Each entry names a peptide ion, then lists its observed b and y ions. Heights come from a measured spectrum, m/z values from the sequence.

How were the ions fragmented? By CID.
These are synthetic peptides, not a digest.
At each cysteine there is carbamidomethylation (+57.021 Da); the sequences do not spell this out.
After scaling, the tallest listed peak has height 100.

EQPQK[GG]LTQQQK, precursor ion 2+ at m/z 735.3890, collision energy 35
258.108 <1> b2;
403.230 <2> y3;
531.289 <4> y4;
534.278 <1> b8²⁺;
598.307 <6> b9²⁺;
606.838 <100> y9²⁺;
632.336 <10> y5;
662.336 <2> b10²⁺;
670.868 <4> y10²⁺;
725.358 <2> b5;
745.420 <8> y6;
838.442 <1> b6;
939.489 <1> b7;
987.558 <3> y7;
1067.548 <2> b8;
1195.607 <1> b9;
1212.670 <5> y9

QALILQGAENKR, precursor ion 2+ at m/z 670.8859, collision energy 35
313.187 <31> b3;
417.257 <19> y3;
426.271 <19> b4;
458.254 <12> y8²⁺;
514.796 <12> y9²⁺;
539.355 <12> b5;
546.299 <19> y4;
571.338 <44> y10²⁺;
606.857 <19> y11²⁺;
617.337 <19> y5;
674.358 <6> y6;
802.417 <69> y7;
915.501 <100> y8;
1028.585 <38> y9;
1141.669 <12> y10

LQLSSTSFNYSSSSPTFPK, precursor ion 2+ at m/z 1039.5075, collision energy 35
355.234 <12> b3;
391.234 <16> y3;
442.266 <8> b4;
492.282 <2> y4;
529.298 <2> b5;
550.767 <1> y10²⁺;
589.334 <79> y5;
630.346 <6> b6;
676.366 <45> y6;
681.322 <6> y12²⁺;
717.378 <8> b7;
763.398 <26> y7;
775.362 <2> y14²⁺;
818.878 <2> y15²⁺;
850.430 <47> y8;
862.394 <5> y16²⁺;
864.446 <9> b8;
918.936 <50> y17²⁺;
937.463 <100> y9;
978.489 <12> b9;
982.965 <5> y18²⁺;
1100.526 <37> y10;
1141.552 <29> b10;
1214.569 <77> y11;
1228.584 <9> b11;
1315.616 <7> b12;
1361.637 <50> y12;
1402.649 <9> b13;
1448.669 <51> y13;
1489.681 <22> b14;
1549.717 <22> y14;
1636.749 <25> y15;
1687.781 <10> b16;
1723.781 <23> y16;
1834.849 <24> b17;
1836.865 <26> y17